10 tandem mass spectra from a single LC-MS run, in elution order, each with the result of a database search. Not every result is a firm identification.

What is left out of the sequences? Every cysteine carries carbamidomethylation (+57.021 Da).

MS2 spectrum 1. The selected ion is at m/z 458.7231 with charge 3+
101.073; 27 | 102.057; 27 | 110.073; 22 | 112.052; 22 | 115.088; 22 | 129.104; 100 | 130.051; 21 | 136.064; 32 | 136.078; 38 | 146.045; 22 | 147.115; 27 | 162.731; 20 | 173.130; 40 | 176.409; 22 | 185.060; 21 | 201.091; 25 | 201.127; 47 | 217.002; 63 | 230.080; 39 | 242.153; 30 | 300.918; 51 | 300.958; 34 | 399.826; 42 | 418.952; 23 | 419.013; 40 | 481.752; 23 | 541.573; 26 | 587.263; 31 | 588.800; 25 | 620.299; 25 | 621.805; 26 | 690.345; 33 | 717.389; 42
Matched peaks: nothing assigned
Possible peptides: not identified

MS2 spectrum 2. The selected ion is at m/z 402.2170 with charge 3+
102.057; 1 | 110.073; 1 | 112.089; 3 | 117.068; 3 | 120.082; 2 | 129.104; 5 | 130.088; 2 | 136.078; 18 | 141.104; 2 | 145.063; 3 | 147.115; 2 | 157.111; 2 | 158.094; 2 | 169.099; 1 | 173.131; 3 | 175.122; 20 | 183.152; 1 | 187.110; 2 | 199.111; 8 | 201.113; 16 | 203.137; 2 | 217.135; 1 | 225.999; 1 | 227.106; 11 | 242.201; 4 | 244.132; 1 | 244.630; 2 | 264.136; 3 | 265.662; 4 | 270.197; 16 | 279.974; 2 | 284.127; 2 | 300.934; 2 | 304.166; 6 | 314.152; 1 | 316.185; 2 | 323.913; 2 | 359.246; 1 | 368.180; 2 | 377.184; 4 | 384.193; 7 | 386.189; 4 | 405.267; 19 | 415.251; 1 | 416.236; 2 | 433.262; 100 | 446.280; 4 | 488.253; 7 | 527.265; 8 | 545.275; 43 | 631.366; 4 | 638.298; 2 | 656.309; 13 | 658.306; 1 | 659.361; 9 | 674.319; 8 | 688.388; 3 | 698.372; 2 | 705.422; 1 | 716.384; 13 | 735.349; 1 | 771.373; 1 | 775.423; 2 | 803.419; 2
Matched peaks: nothing assigned
Possible peptides: unknown

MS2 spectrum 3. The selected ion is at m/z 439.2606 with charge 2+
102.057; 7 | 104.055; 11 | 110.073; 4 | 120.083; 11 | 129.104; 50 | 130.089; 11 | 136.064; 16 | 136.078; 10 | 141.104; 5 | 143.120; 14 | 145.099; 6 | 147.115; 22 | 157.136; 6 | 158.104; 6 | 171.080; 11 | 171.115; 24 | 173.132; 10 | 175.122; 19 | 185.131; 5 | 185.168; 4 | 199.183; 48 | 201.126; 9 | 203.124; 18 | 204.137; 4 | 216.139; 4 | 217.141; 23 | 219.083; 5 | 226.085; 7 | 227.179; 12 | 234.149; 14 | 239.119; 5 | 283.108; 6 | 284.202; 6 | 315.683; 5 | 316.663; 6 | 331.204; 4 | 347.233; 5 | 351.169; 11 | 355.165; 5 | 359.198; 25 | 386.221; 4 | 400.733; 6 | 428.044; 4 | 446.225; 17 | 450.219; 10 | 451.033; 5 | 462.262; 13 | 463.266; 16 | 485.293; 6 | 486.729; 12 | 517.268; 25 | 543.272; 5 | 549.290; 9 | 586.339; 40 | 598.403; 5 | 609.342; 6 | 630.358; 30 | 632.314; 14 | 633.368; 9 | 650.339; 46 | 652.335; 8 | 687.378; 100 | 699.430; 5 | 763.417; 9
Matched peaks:
147.115	y1 +K
347.233	y3 +VT
462.262	y4 +D
549.290	y5 +S
630.358	b6
315.683	b6^2+
129.104	y1-H2O
130.089	y1-NH3
Possible peptides:
1. TKVSDVTK - 80%
2. LLTVM[+15.9949]QR picked at isotope +1 - 15%

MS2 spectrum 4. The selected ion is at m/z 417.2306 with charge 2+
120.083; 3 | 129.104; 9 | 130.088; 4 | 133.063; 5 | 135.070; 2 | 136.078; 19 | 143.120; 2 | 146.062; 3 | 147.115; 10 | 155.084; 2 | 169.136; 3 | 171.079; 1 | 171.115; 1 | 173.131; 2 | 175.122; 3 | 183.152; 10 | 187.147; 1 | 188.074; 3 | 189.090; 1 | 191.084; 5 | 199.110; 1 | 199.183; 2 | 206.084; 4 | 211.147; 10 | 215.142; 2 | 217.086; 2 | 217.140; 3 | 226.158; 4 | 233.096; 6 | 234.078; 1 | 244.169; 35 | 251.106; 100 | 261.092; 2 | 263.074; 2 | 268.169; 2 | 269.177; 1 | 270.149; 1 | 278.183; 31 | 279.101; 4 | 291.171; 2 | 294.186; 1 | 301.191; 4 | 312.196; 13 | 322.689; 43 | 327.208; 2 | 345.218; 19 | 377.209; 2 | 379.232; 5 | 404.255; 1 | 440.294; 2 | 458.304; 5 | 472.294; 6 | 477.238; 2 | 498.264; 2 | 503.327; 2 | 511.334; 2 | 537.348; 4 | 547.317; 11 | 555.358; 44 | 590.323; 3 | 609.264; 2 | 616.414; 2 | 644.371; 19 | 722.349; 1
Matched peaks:
147.115	y1 +K
244.169	y2 +P
345.218	y3 +T
458.304	y4 +I
555.358	y5 +P
278.183	y5^2+
279.101	b2 +DY
129.104	y1-H2O
130.088	y1-NH3
226.158	y2-H2O
327.208	y3-H2O
440.294	y4-H2O
537.348	y5-H2O
269.177	y5-H2O^2+
261.092	b2-H2O
251.106	a2
171.115	internal-TP-CO
183.152	internal-PI-CO
187.147	internal-IT-CO
199.110	internal-TP
211.147	internal-PI
215.142	internal-IT
294.186	internal-PIT-H2O
312.196	internal-PIT
136.078	immonium Y
Possible peptides:
1. DYPITPK - 90%
Elemental formula: C39H60N8O12; Theoretical neutral mass: 832.4331 Da; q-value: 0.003

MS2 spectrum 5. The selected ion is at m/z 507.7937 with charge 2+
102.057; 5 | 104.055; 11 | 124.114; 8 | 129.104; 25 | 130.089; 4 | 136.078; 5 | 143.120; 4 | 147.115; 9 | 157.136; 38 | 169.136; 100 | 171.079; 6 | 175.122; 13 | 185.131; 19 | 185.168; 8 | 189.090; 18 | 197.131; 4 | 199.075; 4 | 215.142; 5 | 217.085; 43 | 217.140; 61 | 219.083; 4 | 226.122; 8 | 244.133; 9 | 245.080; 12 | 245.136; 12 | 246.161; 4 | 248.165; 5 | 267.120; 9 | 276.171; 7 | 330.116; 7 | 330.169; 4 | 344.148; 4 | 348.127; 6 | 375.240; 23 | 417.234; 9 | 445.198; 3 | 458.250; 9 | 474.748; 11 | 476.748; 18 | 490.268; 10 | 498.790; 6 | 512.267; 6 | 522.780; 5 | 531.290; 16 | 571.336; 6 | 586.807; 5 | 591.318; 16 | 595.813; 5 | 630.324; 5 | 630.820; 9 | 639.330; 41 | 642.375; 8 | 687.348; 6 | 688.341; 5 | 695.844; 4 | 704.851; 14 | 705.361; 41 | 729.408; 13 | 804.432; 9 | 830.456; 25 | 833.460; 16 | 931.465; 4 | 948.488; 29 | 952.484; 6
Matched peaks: nothing assigned
Possible peptides: unknown

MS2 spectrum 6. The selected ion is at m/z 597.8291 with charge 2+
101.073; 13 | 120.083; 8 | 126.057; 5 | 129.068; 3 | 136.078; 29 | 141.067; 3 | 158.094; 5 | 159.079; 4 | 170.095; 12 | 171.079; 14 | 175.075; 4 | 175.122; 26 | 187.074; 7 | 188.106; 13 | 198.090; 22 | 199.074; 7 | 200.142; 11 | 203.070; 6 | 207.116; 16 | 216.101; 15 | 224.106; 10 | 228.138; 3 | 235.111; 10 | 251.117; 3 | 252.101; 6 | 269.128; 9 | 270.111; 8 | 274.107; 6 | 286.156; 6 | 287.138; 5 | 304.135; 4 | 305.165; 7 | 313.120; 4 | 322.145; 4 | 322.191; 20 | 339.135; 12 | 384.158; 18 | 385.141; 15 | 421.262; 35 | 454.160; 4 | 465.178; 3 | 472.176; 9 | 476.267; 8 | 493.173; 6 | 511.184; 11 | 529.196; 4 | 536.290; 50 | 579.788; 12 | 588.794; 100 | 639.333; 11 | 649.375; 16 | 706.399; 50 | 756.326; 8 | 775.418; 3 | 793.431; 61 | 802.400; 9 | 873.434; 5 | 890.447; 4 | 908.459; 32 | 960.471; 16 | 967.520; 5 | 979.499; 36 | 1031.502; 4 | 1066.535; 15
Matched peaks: nothing assigned
Possible peptides: no peptide assigned

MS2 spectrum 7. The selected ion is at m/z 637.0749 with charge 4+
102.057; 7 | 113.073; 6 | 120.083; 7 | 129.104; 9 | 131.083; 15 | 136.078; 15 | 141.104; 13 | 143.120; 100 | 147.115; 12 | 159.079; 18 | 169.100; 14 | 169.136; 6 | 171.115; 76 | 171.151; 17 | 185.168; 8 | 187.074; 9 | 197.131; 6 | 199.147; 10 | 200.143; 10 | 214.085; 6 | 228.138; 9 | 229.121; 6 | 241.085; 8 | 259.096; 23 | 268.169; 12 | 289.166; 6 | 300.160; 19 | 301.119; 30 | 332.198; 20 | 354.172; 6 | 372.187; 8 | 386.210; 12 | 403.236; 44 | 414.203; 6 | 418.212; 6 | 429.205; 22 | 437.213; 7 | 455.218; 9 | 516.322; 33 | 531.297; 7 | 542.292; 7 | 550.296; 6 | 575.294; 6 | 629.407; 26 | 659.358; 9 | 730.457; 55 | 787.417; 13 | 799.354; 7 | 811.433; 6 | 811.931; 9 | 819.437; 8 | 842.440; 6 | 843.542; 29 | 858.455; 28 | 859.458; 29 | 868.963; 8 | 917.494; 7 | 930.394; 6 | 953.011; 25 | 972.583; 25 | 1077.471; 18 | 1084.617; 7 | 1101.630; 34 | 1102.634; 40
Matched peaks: nothing assigned
Possible peptides: no confident match

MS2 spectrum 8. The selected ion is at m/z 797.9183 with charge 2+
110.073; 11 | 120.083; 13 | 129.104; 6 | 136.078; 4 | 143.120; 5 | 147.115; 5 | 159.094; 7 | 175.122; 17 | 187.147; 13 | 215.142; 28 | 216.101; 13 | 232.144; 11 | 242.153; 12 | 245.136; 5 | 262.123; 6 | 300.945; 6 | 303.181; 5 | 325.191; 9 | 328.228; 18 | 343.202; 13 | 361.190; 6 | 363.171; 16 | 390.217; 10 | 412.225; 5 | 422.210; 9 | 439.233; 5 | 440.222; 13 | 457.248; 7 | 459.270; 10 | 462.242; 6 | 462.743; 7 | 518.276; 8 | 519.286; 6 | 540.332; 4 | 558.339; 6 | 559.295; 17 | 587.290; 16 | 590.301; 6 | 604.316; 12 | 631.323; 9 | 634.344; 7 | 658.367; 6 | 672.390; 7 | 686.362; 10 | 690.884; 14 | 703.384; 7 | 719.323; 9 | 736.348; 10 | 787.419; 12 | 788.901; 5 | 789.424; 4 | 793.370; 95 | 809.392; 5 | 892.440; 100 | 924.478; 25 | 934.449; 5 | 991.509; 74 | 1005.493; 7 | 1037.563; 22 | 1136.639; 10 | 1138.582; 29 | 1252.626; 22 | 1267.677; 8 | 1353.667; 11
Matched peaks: nothing assigned
Possible peptides: no peptide assigned

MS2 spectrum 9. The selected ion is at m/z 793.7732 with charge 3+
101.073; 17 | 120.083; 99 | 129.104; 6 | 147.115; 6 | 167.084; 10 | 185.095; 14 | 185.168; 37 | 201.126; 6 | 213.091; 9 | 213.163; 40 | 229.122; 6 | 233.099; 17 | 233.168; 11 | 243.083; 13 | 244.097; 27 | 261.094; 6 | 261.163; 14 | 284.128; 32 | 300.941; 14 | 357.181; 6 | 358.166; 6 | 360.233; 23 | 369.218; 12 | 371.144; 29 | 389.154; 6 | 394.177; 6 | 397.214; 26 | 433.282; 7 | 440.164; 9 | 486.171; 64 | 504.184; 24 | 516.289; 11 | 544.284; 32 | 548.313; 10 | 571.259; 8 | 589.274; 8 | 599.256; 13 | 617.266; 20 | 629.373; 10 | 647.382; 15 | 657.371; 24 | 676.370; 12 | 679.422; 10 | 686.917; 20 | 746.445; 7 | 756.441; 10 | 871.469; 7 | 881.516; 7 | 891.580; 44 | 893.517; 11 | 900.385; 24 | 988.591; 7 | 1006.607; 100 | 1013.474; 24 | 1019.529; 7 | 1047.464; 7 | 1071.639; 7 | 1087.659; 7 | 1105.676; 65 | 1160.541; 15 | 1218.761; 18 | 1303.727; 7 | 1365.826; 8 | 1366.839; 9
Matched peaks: nothing assigned
Possible peptides: no peptide assigned

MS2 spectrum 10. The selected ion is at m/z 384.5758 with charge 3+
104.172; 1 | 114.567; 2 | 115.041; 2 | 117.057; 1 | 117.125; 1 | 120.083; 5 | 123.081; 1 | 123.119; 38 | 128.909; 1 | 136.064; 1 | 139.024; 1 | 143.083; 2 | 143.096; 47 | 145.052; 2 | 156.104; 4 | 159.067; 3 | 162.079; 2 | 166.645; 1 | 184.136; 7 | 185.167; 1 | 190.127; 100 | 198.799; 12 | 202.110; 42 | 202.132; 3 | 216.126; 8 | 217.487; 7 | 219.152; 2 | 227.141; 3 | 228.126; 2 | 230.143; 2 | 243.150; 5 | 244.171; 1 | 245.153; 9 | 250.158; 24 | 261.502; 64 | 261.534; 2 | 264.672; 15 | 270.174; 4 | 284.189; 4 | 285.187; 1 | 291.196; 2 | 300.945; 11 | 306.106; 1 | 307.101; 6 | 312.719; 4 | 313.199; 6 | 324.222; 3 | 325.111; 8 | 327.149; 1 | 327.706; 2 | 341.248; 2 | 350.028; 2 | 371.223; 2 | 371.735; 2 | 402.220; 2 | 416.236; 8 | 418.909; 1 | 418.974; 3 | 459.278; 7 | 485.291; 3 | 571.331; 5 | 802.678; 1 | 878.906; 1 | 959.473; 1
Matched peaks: nothing assigned
Possible peptides: unassigned

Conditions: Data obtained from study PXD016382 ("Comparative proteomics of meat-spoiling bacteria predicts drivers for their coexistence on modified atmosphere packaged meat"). Recorded for this sample: material: bacterial cells; medium: meat simulation medium; time: exponential growth phase. The protease used was trypsin. Measured on Q Exactive HF-X (HCD).